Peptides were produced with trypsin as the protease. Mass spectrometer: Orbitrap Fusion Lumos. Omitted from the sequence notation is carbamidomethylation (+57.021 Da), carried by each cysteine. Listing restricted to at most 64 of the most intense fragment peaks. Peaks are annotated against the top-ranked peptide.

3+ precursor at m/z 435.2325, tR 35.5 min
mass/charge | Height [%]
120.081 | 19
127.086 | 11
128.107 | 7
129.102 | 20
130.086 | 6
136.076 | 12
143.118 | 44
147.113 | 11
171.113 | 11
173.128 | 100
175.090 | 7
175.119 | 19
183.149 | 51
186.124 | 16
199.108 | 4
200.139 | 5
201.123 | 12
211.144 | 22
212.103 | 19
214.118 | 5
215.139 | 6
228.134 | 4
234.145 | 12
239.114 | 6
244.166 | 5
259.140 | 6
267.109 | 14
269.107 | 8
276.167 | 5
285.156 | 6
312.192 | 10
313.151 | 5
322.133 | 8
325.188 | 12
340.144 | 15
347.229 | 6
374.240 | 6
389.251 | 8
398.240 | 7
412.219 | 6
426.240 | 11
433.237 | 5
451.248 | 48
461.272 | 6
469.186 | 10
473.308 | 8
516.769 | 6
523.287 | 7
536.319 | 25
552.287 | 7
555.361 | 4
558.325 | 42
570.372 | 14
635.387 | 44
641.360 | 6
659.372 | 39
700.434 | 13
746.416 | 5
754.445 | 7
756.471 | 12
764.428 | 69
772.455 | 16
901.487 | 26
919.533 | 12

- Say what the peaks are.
  175.12 y1 +R | 276.17 y2 +T | 389.25 y3 +L | 536.32 y4 +F | 635.39 y5 +V | 764.43 y6 +E | 901.49 y7 +H | 451.25 y7^2+ | 516.77 y8^2+ +M | 552.29 y9^2+ +A | 201.12 b2 +TV | 259.14 y2-17 | 186.12 y3-18^2+ | 746.42 y6-18 | 173.13 a2 | 244.17 a3 | 143.12 int. VA-28 | 171.11 int. VA | 215.14 int. LT | 239.11 int. HE-28 | 267.11 int. HE | 269.11 int. MH | 340.14 int. AMH | 461.27 int. VFLT | 469.19 int. AMHE | 120.08 imm F

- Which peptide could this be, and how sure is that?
    TVAMHEVFLTR: very strong, 99%

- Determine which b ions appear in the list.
  b2.